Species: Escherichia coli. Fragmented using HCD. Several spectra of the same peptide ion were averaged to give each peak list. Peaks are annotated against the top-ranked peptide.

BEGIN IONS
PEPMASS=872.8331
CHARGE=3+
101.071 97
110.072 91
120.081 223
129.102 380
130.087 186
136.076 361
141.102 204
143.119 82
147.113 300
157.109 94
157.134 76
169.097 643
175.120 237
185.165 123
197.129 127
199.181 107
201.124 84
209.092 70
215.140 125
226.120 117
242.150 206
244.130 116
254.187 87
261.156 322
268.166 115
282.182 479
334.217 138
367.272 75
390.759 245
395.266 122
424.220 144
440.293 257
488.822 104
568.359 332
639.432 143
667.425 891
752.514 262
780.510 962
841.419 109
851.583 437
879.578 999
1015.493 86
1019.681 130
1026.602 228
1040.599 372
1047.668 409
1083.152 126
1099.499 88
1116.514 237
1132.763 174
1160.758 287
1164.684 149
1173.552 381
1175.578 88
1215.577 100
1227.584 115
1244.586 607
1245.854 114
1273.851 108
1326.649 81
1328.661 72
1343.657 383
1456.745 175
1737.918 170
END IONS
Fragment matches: y1 +K (147.113); y2 +N (261.156); y3 +Y (424.220); y9 (1015.493); y11 +GT (1173.552); y12 +A (1244.586); y13 +V (1343.657); y14 +L (1456.745); y17 +PAL (1737.918); b5 (568.359); b6 +V (667.425); b6^2+ (334.217); b7 +I (780.510); b7^2+ (390.759); b8 +V (879.578); b8^2+ (440.293); b9^2+ +P (488.822); b10 +A (1047.668); b11 +L (1160.758); b21^2+ (1040.599); y1-18 (129.102); y1-17 (130.087); y2-17 (244.130); y10-17 (1099.499); a6 (639.432); a7 (752.514); a8 (851.583); a10 (1019.681); a11 (1132.763); internal-PA-28 (141.102); internal-PA (169.097); internal-VP (197.129); internal-VPA (268.166); internal-PAL (282.182); internal-PALL (395.266)
First choice: RNILAVIVPALLVAGTANAAEIYNK plus a sodium ion in place of a proton (+21.982 Da), site not determined
Confidence: 99%
Species: Escherichia coli